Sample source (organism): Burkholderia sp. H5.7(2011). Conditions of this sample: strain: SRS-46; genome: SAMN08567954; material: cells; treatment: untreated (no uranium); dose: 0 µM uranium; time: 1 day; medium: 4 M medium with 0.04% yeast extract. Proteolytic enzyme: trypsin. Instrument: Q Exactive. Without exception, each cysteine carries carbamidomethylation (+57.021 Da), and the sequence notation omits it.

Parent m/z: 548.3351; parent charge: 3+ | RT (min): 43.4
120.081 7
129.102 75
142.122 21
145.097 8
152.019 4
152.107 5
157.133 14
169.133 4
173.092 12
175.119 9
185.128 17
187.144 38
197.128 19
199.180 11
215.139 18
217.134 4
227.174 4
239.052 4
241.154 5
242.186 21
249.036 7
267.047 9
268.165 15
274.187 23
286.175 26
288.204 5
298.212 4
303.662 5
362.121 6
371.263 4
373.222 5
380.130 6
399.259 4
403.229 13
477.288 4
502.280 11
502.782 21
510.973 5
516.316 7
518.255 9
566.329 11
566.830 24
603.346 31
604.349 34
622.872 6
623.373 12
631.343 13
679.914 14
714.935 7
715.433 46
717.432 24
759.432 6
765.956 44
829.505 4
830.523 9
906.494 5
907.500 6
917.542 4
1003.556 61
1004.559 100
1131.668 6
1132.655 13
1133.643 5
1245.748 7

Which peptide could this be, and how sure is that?
#1 ITAIIKPFKLDEVR, 99%

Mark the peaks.
- 175.119: y1
- 274.187: y2
- 403.229: y3
- 518.255: y4
- 631.343: y5
- 759.432: y6
- 906.494: y7
- 1003.556: y8
- 502.280: y8++
- 566.329: y9++
- 622.872: y10++
- 714.935: y12++
- 215.139: b2
- 286.175: b3
- 399.259: b4
- 197.128: b2-H2O
- 268.165: b3-H2O
- 187.144: a2
- 371.263: a4
- 298.212: AII internal
- 373.222: KPF internal
- 120.081: imm(F)
- 907.500: y7 isotope

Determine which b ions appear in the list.
b2, b3 and b4.

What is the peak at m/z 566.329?
The peak at m/z 566.329 is assigned to y9++, which represents the last 9 residues (KPFKLDEVR), charge 2+.

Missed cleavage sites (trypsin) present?
missed=1; after K9.

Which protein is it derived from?
Nitrogen regulatory protein P-II (glnB_2, A0A081V2F3, Burkholderia cepacia), residues 4 to 17 (shared; other genes: 1).